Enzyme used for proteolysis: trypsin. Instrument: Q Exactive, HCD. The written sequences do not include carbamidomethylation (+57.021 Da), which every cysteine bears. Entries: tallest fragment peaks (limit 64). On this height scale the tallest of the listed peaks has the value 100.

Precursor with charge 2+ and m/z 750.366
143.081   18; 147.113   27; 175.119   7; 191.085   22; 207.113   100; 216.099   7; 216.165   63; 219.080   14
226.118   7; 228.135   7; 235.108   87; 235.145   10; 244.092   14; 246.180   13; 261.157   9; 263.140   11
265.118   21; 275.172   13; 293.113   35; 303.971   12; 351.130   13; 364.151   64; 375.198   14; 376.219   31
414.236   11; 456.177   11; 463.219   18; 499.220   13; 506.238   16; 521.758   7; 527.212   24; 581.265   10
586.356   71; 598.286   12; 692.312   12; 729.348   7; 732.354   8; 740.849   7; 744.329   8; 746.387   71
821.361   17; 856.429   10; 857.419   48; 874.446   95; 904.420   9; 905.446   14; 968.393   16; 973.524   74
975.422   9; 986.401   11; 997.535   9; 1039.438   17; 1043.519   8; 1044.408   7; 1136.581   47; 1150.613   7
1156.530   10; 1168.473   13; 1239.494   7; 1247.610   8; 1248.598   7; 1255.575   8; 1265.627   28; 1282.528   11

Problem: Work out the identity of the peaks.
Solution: 147.113 y1; 207.113 a2; 228.135 internal VQ; 235.108 b2; 235.145 internal YV-28; 263.140 internal YV; 265.118 internal YE-28; 275.172 y3; 293.113 internal YE; 364.151 b3; 376.219 y4; 456.177 internal YEY; 499.220 a4; 527.212 b4; 586.356 y6; 746.387 y7; 856.429 y8-18; 857.419 y8-17; 874.446 y8; 973.524 y9; 1136.581 y10; 1247.610 y11-18; 1248.598 y11-17; 1265.627 y11

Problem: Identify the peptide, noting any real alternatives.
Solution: AYEYVQCPITGAK [99%]
Another precursor seems to contribute: SMNEAM(ox)EWMNNK, 2+, precursor 750.80. Ions: 219.080 b2; 261.157 y2; 375.198 y3; 506.238 y4; 821.361 y6; 968.393 y7; 1039.438 y8; 1168.473 y9; 1282.528 y10